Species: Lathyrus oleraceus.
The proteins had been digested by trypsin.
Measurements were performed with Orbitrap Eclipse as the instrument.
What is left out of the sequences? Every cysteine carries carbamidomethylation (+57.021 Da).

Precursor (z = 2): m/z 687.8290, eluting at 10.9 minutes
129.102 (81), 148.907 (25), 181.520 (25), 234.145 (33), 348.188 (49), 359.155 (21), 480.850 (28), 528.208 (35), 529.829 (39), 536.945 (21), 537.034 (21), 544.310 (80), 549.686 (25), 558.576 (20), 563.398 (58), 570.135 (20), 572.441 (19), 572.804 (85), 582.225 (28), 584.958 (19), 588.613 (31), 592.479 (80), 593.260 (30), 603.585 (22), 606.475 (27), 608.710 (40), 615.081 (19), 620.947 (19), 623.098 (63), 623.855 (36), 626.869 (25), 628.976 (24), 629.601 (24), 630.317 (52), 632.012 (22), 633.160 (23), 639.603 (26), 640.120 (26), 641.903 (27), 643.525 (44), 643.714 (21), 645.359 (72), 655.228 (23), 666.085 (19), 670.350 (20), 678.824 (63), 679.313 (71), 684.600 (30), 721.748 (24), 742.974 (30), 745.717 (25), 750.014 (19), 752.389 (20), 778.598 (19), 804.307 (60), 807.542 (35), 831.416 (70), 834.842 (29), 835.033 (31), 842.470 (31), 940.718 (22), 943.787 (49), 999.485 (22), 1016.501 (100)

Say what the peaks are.
234.145 is y2 | 348.188 is y3 | 544.310 is y5 | 645.359 is y6 | 831.416 is y8 | 1016.501 is y10 | 572.804 is y11^2 | 630.317 is y12^2 | 359.155 is b3 | 129.102 is y1-H2O | 999.485 is y10-NH3 | 678.824 is parent-H2O^2 | 679.313 is parent-NH3^2

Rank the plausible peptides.
DDKGQGETPVNSK
P(correct): 99%

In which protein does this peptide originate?
Translation initiation factor IF-2, chloroplastic (KIW84_010146, A0A9D4YJ53, Pisum sativum), residues 293 to 305.